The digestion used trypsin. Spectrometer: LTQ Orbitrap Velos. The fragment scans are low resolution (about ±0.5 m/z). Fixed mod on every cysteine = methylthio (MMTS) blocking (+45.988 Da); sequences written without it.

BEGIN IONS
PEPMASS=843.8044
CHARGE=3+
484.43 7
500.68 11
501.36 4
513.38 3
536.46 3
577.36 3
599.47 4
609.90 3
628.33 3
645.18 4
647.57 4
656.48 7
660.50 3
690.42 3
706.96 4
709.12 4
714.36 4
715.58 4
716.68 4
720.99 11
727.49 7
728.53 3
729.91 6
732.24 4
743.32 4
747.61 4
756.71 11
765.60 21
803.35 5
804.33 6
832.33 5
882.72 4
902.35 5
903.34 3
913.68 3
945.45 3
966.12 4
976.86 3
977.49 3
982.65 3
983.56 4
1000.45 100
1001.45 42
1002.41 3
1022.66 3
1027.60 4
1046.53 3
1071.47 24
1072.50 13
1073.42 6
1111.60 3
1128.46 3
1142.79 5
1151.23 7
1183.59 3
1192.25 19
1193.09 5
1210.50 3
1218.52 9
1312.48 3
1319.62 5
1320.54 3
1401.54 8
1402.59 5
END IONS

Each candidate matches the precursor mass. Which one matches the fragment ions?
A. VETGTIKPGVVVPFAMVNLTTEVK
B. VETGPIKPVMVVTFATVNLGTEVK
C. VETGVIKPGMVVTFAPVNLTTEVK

Answer: C

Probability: 99%
Marked peaks:
| m/z | ion |
|---|---|
| 577.36 | y(5) |
| 690.42 | y(6) |
| 804.33 | y(7) |
| 1000.45 | y(9) |
| 500.68 | y(9)^2 |
| 1071.47 | y(10) |
| 1218.52 | y(11) |
| 1319.62 | y(12) |
| 966.12 | y(18)^2 |
| 1022.66 | y(19)^2 |
| 1151.23 | y(22)^2 |
| 1111.60 | b(11) |
| 1210.50 | b(12) |
| 729.91 | b(14)^2 |
| 765.60 | b(15)^2 |
| 1027.60 | b(20)^2 |
| 1192.25 | b(23)^2 |
| 720.99 | b(14)-H2O^2 |
| 756.71 | b(15)-H2O^2 or b(15)-NH3^2 |
| 1001.45 | y(9) iso1 |
| 1072.50 | y(10) iso1 |
| 1320.54 | y(12) iso1 |